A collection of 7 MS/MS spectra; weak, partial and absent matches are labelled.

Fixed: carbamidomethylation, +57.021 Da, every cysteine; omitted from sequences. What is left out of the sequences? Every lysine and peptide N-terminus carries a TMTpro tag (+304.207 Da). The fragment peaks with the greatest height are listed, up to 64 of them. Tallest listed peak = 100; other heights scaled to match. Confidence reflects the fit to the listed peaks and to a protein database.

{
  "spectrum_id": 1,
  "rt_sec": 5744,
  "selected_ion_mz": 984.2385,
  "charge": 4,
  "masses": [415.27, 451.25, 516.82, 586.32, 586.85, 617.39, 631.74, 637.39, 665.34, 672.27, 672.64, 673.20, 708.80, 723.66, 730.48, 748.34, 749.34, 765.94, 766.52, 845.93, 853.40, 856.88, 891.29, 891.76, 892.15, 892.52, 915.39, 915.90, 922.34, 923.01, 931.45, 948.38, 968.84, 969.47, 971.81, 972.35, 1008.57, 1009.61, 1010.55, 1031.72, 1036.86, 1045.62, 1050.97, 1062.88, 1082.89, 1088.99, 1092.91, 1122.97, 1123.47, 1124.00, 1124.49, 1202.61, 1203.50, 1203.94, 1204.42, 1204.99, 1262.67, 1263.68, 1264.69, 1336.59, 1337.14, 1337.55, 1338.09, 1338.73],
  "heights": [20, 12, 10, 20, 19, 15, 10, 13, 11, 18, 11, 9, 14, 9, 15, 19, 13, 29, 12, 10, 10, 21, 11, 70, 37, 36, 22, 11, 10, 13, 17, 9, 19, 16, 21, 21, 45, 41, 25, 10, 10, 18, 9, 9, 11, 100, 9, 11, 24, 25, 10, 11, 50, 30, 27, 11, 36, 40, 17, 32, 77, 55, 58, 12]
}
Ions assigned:
mz,ion
617.39,b4+
672.27,y6+
730.48,b5+
891.76,y20+++
1031.72,b8+
1123.47,y16++
1203.50,y17++
1262.67,b10+
1336.59,y20++
Candidates: {"ALGALVDSCAPGLCPDWESWDPQKPVDN[Deamidated]AR": "65%", "ALGALVDSCAPGLCPDWESWDPQKPVDNAR[Deamidated]": "10%", "another sequence or form": "25%"}
Same sequence; the site is what is uncertain.

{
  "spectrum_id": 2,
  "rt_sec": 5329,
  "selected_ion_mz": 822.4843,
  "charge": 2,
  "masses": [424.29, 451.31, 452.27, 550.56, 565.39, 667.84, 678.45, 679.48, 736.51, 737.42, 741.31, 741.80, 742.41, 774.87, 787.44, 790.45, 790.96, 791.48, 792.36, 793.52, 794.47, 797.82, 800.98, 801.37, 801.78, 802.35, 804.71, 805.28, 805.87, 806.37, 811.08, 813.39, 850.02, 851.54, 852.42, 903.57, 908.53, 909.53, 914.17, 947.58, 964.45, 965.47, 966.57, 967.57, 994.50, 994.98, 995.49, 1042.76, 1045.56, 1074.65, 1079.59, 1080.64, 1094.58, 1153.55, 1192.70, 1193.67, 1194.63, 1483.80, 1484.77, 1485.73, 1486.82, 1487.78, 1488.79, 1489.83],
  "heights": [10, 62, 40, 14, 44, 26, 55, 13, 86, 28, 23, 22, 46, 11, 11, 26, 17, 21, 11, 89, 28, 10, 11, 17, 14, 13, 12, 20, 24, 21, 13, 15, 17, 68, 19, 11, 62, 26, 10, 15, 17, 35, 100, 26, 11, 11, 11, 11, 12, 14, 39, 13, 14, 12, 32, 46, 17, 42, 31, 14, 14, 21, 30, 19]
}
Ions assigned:
mz,ion
424.29,a1+
451.31,y1+
565.39,b2+
678.45,b3+
679.48,b3+ isotope
736.51,y3+
737.42,y3+ isotope
793.52,b4+
794.47,b4+ isotope
813.39,precursor-H2O++
851.54,y4+
852.42,y4+ isotope
908.53,b5+
909.53,b5+ isotope
966.57,y5+
967.57,y5+ isotope
1079.59,y6+
1080.64,y6+ isotope
1094.58,b6+
1192.70,y7+
1193.67,b7+
1194.63,b7+ isotope
Candidates: {"FIIN[Deamidated]DWVK": "98%"}
Stretches of unproven order: none

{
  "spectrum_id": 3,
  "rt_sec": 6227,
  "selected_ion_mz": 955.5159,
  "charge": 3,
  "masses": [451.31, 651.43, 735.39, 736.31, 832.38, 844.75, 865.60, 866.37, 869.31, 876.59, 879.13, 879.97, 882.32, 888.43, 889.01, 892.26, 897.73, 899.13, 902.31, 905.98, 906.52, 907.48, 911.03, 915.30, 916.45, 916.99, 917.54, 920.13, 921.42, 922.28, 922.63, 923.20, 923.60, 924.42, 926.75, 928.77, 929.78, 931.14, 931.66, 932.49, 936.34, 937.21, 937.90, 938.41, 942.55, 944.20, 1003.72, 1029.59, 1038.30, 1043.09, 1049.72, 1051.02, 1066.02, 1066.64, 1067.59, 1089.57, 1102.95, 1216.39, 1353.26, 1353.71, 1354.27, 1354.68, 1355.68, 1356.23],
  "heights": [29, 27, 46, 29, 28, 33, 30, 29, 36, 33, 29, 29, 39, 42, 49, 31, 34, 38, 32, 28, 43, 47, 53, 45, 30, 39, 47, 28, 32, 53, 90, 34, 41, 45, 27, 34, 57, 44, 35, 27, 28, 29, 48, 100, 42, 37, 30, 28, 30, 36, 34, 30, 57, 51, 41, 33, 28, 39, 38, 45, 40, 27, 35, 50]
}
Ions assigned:
mz,ion
451.31,y1+
651.43,y3+
735.39,b4+
865.60,y5+
888.43,y13++
924.42,y14++
944.20,b15++
1049.72,y7+
1051.02,b17++
1066.02,y17++
1089.57,b8+
1216.39,y20++
Candidates: {"EVSDGIIAPGYEEEALTILSK + a sodium ion in place of a proton (+21.982 Da) (site open)": "40%", "another sequence or form": "60%"}

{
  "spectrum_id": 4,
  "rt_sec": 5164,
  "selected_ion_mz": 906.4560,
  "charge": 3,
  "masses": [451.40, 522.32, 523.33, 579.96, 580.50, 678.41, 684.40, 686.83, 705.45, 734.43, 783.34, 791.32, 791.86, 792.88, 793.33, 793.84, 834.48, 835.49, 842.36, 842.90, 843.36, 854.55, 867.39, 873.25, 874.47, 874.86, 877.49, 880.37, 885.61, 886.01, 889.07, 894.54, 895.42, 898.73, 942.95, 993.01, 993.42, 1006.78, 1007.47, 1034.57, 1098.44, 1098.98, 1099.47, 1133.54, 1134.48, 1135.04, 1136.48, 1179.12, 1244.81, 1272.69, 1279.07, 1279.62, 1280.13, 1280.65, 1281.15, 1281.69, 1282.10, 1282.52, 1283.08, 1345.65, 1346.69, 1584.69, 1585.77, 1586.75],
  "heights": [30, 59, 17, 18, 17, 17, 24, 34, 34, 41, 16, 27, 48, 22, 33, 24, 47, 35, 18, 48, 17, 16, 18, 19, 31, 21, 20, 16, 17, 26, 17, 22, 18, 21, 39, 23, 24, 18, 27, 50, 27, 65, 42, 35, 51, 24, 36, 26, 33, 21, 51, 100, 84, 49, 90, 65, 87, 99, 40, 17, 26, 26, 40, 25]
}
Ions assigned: none made
Candidates: unidentified

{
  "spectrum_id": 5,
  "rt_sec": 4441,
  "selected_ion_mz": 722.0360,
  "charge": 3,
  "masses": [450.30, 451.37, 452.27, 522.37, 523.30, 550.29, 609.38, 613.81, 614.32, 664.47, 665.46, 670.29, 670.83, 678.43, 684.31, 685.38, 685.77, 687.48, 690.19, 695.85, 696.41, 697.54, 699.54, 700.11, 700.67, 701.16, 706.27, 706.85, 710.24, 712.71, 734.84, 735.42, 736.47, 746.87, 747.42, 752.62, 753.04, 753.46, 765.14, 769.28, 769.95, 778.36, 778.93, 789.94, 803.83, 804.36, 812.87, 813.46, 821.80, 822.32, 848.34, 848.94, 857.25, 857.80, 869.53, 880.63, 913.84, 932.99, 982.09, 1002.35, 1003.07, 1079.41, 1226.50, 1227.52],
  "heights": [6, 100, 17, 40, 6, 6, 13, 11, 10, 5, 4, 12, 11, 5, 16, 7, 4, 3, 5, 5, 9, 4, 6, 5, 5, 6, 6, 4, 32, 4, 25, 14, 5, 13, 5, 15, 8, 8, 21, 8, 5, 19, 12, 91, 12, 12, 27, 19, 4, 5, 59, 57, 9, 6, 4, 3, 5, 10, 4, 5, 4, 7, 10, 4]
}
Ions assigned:
mz,ion
451.37,y1+
452.27,y1+ isotope
522.37,y2+
523.30,y2+ isotope
609.38,y3+
613.81,b7++
670.29,b8++
678.43,y4-H2O+
696.41,y4+
697.54,y4+ isotope
734.84,b9++
778.36,b10++
812.87,b11-H2O++
848.34,b4+
1079.41,b6+
1226.50,b7+
1227.52,b7+ isotope
Candidates: {"QWNN[Deamidated]CAFLESSAK": "80%", "QWN[Deamidated]NCAFLESSAK": "15%"}
Same sequence; the site is what is uncertain.

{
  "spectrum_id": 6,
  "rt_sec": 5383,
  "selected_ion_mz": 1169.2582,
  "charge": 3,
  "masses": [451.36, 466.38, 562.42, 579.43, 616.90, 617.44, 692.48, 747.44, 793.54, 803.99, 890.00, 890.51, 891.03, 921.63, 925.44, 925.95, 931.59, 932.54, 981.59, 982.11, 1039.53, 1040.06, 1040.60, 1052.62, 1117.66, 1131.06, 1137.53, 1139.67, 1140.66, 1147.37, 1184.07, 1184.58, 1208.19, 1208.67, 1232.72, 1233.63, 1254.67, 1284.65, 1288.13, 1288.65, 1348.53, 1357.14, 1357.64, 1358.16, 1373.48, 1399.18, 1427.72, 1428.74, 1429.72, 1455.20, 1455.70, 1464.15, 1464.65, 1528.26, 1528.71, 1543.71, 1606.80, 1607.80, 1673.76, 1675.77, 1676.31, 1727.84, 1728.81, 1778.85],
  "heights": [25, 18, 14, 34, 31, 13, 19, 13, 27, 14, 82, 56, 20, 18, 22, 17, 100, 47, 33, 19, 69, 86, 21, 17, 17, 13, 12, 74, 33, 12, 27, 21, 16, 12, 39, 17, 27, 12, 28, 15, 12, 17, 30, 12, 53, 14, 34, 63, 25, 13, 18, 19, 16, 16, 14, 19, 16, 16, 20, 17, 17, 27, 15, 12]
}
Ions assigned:
mz,ion
451.36,y1+
466.38,b5++
562.42,y2-NH3+
579.43,y2+
616.90,b8++
692.48,y3+
747.44,b10++
793.54,y4+
803.99,b11++
890.00,b13++
921.63,y5+
925.44,b14++
931.59,b5+
932.54,b5+ isotope
982.11,b15++
1039.53,b16++
1052.62,y6+
1117.66,b7+
1137.53,y18++
1139.67,y7+
1140.66,y7+ isotope
1184.07,b19++
1232.72,b8+
1233.63,b8+ isotope
1254.67,y8+
1288.13,y21++
1357.14,b22++
1428.74,y10+
1429.72,y10+ isotope
1455.20,b24-H2O++
1464.15,b24++
1528.26,b25++
1543.71,y11+
1606.80,b11+
1607.80,b11+ isotope
1727.84,y13+
1728.81,y13+ isotope
1778.85,b13+
Candidates: {"RLLEDGEDFNLGDALDSSN[Deamidated]SMQTIQK": "98%"}
Stretches of unproven order: R1-D5, G6-E7, F9-N10, G12-D13

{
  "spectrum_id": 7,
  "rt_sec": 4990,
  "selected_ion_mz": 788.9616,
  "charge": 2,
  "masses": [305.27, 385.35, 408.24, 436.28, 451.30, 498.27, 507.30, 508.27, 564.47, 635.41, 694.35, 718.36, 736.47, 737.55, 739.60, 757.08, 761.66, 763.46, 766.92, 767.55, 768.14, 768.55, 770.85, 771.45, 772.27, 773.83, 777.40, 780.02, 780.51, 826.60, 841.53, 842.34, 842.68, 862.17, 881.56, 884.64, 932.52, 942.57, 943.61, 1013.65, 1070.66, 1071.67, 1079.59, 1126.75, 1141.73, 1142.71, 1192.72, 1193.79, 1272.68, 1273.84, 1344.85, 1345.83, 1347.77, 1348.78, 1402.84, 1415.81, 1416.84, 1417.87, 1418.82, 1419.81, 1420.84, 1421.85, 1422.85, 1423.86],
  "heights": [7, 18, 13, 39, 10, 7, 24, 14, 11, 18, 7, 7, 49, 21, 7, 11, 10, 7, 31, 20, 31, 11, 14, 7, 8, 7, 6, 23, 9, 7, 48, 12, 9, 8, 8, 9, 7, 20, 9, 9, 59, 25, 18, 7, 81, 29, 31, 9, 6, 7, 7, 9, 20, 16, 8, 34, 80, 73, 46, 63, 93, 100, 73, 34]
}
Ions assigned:
mz,ion
385.35,y3+
408.24,a1+
436.28,b1+
498.27,y4+
507.30,b2+
564.47,b3+
635.41,b4+
718.36,b5-H2O+
736.47,b5+
737.55,b5+ isotope
780.02,precursor-H2O++
841.53,y7+
842.34,y7+ isotope
932.52,b7+
942.57,y8+
943.61,y8+ isotope
1013.65,y9+
1070.66,y10+
1071.67,y10+ isotope
1079.59,b8+
1141.73,y11+
1142.71,y11+ isotope
1192.72,b9+
1193.79,b9+ isotope
1272.68,b10-NH3+
1402.84,b11+
Candidates: {"MAGATPVFIPLR": "99%"}
Stretches of unproven order: P6-V7, P10-L11

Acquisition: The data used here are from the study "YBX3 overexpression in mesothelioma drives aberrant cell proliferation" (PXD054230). Sample source (organism): Homo sapiens. Digestion enzyme: trypsin. Instrument used: Orbitrap Fusion Lumos. Fragmentation used: CID. Fragment m/z values are accurate only to about 0.5.